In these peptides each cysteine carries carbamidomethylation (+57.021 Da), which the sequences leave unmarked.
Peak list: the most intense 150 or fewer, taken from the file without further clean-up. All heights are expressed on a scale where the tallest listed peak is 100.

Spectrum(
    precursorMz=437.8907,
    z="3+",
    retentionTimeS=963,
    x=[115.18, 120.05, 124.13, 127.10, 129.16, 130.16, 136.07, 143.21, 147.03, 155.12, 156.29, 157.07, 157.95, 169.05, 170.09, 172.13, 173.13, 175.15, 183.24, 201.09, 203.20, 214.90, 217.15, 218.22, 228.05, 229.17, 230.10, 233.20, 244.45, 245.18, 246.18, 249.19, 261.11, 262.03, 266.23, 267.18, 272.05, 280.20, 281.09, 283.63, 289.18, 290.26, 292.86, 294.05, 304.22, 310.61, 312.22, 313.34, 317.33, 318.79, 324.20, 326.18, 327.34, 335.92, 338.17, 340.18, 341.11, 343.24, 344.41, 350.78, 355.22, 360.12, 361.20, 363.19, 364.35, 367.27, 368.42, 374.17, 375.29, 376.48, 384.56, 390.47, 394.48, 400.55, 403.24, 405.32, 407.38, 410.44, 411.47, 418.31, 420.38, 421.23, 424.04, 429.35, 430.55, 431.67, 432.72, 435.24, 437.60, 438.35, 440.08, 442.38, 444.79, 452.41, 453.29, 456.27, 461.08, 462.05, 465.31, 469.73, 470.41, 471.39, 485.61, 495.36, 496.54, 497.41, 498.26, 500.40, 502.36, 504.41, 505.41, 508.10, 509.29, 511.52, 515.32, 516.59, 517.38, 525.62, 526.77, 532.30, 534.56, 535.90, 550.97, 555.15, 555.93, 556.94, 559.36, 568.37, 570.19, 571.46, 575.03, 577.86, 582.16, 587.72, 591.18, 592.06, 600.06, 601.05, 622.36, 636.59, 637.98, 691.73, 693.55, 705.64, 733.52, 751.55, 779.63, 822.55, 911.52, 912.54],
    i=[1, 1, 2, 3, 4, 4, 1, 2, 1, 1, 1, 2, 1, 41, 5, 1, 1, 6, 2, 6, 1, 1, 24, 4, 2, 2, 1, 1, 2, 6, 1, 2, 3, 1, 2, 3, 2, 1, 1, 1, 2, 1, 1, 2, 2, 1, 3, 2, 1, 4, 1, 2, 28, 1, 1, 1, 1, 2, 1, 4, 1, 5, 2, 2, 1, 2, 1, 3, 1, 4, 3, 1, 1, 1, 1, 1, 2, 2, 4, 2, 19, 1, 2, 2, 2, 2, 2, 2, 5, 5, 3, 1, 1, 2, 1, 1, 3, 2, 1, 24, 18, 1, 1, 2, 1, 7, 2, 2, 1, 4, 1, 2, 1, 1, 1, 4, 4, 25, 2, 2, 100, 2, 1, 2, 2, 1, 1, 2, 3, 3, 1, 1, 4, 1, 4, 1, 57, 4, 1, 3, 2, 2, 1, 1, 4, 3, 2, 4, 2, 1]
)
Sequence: LMEVADRHAGGR
Confidence: almost certain, 99%
PTMs: none
Molecular formula: C53H90N20O17S
Calculated mass: 1310.6514 Da
Matched intensity: 49%
Peaks accounted for:
y(1)	175.15
a(2)	217.15
b(2)	245.18
y(3)	289.18
y(6)++	327.34
y(4)	360.12
b(3)	374.17
b(3) iso1	375.29
y(8)++	420.38
y(9)++	469.73
y(5)	497.41
y(5) iso1	498.26
y(10)-H2O++ or y(10)-NH3++	525.62
y(10)++	534.56
y(11)++	600.06

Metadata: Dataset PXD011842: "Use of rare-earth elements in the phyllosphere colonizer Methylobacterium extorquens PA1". The biological source of the sample is Methylorubrum extorquens PA1. Sample conditions: strain: PA1; material: bacterial cells. The digestion used trypsin. The instrument in this experiment was Orbitrap Fusion; ions were fragmented by HCD. Low-resolution MS/MS; allow 0.5 m/z on fragment masses.